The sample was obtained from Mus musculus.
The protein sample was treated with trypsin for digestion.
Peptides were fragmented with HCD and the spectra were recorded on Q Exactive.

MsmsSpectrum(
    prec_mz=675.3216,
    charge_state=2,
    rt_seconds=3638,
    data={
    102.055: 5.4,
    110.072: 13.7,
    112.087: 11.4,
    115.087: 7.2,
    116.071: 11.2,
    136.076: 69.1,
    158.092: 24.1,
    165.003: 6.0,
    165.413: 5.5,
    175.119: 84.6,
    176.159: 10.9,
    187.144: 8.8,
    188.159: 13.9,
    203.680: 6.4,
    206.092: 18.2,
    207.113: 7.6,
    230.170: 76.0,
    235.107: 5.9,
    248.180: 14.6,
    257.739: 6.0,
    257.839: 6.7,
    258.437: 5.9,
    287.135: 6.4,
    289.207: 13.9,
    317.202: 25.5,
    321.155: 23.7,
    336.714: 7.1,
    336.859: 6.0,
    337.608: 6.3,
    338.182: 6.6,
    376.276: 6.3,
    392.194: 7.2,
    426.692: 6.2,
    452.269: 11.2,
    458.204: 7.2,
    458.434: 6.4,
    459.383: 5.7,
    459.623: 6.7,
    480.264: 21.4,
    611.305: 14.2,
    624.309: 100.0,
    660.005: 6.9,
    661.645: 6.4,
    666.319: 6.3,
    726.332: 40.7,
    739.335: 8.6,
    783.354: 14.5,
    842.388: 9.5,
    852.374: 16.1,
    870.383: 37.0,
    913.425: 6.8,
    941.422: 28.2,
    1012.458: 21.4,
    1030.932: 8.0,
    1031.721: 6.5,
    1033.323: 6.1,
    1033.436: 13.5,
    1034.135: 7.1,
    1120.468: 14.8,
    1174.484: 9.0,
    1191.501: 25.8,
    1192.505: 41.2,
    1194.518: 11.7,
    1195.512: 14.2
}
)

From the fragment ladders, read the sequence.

Charge 2+ and m/z 675.3216 put the neutral mass of the precursor at 1348.629 Da.

The y ladder begins at 19.018 (water plus a proton) and is read from the C-terminus:
y1 175.119: +156.101 = R
y2 338.182: +163.063 = Y
y 624.309: +286.127 = a stretch of undetermined residues
y 739.335: +115.026 = D
y 1033.436: +294.101 = a gap that may be F + M(+15.99), or M + Y (this step gives no order)
Step from the final y ion to the whole peptide (MH+): 316.20 = S with the terminal +229.16

b ladder from the N-terminus, baseline proton = 1.007:
b1 317.202: +316.195 = S with the terminal +229.16
b2 480.264: +163.062 = Y
b3 611.305: +131.041 = M
b4 726.332: +115.027 = D
b5 783.354: +57.022 = G
b6 870.383: +87.029 = S
b7 941.422: +71.039 = A
b8 1012.458: +71.036 = A
From the end of the b ladder to the whole peptide (MH+, less water): 319.17 = a gap that may be R + Y (this step gives no order)

matched_peptide = [TMT6plex]-SYMDGSAAYR; calculated_mass = 1348.628 Da.

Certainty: near certain, 99%
Assignments: 112.087 imm. R-NH3; 136.076 imm. Y; 158.092 y1-NH3; 175.119 y1; 207.113 int(AY-CO); 230.170 tag ion; 235.107 int(AY); 287.135 int(GSAA); 289.207 a1; 317.202 b1; 321.155 y2-NH3; 338.182 y2; 392.194 y3-NH3; 452.269 a2; 480.264 b2; 611.305 b3; 624.309 y6; 666.319 prec-H2O(2+); 726.332 b4; 739.335 y7; 783.354 b5; 842.388 a6; 852.374 b6-H2O; 870.383 b6; 913.425 a7; 941.422 b7; 1012.458 b8; 1033.436 y9